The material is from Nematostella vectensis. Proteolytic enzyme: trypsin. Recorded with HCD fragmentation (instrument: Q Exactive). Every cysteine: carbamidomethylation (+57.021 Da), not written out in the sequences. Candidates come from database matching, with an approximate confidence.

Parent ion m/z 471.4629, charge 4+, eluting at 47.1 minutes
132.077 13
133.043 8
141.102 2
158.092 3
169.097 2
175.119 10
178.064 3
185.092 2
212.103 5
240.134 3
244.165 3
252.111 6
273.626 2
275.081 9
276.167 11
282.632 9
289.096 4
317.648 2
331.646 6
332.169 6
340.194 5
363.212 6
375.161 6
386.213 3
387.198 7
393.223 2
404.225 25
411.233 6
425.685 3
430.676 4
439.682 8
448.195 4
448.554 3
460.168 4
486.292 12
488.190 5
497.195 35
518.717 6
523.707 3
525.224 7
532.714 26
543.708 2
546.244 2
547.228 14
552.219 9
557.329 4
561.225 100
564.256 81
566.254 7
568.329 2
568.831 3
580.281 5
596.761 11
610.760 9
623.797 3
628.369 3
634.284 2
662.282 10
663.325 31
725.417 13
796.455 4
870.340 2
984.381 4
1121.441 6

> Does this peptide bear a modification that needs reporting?
Nope.

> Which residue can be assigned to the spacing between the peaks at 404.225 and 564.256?
gap=160.031; residue=cysteine (C) with carbamidomethylation; residue mass=160.031

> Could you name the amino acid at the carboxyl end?
Arginine [R].

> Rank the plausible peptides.
HNCIHSEDAGVVCQTR
Chance of being right: 99%

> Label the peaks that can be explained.
y1 = 175.119, y2 = 276.167, y3 = 404.225, y4 = 564.256, y4++ = 282.632, y5 = 663.325, y5++ = 332.169, b2 = 252.111, b4 = 525.224, b5 = 662.282, b5++ = 331.646, b6++ = 375.161, b7++ = 439.682, b8++ = 497.195, b9++ = 532.714, b10 = 1121.441, b10++ = 561.225, b11++ = 610.760, y1-NH3 = 158.092, y3-H2O = 386.213, y3-NH3 = 387.198, y4-H2O = 546.244, y4-NH3 = 547.228, y4-H2O++ = 273.626, b7-H2O++ = 430.676, b8-H2O++ = 488.190, b9-H2O++ = 523.707, b10-H2O++ = 552.219, a5 = 634.284, internal NC = 275.081, internal CQ = 289.096, immonium C(cam) = 133.043

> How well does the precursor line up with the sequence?
A theoretical m/z of 471.4625 puts the error at +0.8 ppm.